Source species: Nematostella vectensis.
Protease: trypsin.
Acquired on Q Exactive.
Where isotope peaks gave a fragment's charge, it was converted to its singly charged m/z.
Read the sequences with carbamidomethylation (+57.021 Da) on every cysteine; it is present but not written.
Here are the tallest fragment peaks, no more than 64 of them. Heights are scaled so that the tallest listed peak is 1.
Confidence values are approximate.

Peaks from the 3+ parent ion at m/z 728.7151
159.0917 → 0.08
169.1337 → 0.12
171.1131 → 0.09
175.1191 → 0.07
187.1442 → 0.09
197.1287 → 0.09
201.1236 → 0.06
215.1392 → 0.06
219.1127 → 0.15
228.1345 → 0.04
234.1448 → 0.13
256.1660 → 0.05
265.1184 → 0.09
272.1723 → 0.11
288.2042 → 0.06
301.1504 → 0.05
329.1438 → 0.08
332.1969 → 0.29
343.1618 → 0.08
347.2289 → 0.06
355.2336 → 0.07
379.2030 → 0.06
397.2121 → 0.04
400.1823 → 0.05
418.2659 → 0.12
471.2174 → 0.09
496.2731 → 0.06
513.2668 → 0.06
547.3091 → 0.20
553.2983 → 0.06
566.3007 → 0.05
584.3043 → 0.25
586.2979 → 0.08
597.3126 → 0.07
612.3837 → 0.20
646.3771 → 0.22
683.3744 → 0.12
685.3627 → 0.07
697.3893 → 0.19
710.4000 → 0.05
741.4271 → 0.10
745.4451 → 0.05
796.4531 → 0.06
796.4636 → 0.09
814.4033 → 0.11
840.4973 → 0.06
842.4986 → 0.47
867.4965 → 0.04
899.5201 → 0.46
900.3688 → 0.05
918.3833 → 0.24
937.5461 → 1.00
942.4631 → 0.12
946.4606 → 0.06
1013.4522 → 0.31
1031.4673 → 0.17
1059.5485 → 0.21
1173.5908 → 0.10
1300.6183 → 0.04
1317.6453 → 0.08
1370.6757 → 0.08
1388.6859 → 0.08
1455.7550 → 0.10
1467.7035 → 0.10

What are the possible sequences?
IGGDVAALVAGSNCGPVVEALSK [high, 99%]

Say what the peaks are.
171.1131: b2
201.1236: y4-NH3++
228.1345: b3
234.1448: y2
256.1660: internal-AAL
329.1438: internal-GGDV
343.1618: b4
347.2289: y3
355.2336: internal-VAAL
418.2659: y4
496.2731: internal-PVVEA
513.2668: b6
547.3091: y5
584.3043: b7
646.3771: y6
697.3893: b8
745.4451: y7
796.4531: b9
842.4986: y8
867.4965: b10
899.5201: y9
1059.5485: y10
1173.5908: y11
1300.6183: y13-NH3
1317.6453: y13
1370.6757: y14-H2O
1388.6859: y14

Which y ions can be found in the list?
y2, y3, y4, y5, y6, y7, y8, y9, y10, y11, y13 and y14.